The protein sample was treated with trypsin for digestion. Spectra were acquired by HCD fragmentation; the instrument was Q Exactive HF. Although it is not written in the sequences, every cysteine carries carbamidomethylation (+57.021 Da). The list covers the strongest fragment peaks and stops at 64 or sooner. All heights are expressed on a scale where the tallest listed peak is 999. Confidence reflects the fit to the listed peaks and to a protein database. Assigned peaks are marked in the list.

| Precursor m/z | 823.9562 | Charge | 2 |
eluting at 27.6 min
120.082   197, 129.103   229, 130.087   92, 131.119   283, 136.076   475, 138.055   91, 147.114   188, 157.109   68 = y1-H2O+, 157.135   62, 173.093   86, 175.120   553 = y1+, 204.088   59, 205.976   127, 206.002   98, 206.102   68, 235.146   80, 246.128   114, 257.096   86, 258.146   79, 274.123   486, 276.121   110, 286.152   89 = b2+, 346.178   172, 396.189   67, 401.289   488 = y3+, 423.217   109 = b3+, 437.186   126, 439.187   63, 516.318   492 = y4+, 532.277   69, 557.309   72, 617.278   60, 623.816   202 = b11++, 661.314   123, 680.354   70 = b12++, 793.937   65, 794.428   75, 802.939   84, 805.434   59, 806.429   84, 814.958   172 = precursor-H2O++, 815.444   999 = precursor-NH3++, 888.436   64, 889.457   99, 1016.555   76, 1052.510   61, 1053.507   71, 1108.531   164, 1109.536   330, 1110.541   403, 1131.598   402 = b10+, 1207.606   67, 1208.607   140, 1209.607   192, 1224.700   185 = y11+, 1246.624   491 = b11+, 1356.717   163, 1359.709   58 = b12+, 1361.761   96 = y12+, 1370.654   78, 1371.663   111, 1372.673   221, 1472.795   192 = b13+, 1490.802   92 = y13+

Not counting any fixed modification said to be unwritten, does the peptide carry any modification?
No reportable modification.

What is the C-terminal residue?
Arginine, R.

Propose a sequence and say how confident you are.
REHPGQVLVDDILR 99%
Probably co-isolated: LCYVGYNIEQEQK/2 at m/z 822.40, with y1+ (147.114), b2+ (274.123), b3+ (437.186), y4+ (532.277), y9+ (1108.531), y10+ (1207.606)